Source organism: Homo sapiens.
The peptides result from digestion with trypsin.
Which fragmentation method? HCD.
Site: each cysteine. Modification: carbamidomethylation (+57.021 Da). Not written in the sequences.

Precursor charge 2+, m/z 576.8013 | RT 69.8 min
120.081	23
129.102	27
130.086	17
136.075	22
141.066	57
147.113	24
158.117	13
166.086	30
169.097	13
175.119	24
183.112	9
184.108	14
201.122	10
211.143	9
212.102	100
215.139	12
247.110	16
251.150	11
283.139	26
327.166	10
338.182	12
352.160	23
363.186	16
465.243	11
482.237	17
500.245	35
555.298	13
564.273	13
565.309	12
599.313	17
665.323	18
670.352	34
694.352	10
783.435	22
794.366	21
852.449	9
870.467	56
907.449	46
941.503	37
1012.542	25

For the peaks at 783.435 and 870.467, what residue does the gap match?
Observed 87.032, residue mass 87.032, matched to serine (S).

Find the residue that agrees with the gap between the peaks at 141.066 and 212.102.
Delta = 71.036; match: alanine (A) (residue mass 71.037).

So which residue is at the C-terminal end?
K, that is, lysine.

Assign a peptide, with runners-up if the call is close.
[Carbamyl]-PAASLAVHTDK - very high

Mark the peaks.
129.102: y1-H2O; 130.086: y1-NH3; 141.066: b1; 147.113: y1; 183.112: SL-H2O internal; 184.108: a2; 201.122: SL internal; 212.102: b2; 283.139: b3; 327.166: y6-NH3++; 352.160: b4-H2O; 363.186: y3; 465.243: b5-H2O; 482.237: y4-H2O; 500.245: y4; 599.313: y5; 670.352: y6; 783.435: y7; 852.449: y8-H2O; 870.467: y8; 941.503: y9; 1012.542: y10
Probably co-isolated: VM[Oxidation]LETPEYR (2+), giving 175.119: y1; 247.110: b2; 338.182: y2; 564.273: y4; 665.323: y5; 794.366: y6; 907.449: y7